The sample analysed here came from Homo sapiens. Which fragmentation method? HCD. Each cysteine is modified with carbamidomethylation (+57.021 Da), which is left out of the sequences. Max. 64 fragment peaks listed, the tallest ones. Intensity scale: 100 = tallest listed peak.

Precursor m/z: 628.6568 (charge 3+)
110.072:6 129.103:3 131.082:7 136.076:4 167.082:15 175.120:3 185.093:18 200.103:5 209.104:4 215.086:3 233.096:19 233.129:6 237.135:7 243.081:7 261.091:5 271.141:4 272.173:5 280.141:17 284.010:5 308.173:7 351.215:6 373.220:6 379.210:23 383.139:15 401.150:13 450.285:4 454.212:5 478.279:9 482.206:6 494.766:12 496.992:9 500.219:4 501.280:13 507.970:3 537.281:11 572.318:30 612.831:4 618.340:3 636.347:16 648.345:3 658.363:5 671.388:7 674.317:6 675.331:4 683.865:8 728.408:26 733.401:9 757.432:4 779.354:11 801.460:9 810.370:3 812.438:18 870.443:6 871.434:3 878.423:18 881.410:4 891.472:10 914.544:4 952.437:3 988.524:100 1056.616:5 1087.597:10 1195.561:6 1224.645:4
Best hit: EMGTVAAHVPYGVAQTPR
ID confidence: very strong, 99%
Calculated monoisotopic mass: 1882.9360 Da
Residues whose order the peaks leave open: E1-M2, G3-T4
Annotation: 988.524 y9; 572.318 y5; 728.408 y7; 379.210 internal VAAH; 233.096 a2; 812.438 y16²⁺; 878.423 b9-H2O; 280.141 internal AAH; 401.150 b4-H2O; 501.280 y4; 494.766 y9²⁺; 779.354 b8-H2O; 891.472 y8; 1087.597 y10; 733.401 y14²⁺; 683.865 y13²⁺; 243.081 b2-H2O; 237.135 internal HV; 308.173 internal AHV; 671.388 y6; 110.072 H immonium; 1195.561 b12-H2O; 373.220 y3; 200.103 internal AQ; 261.091 b2; 272.173 y2; 1224.645 y11; 209.104 internal AH; 612.831 y11²⁺; 136.076 Y immonium; 500.219 b5-H2O; 648.345 y12²⁺; 175.120 y1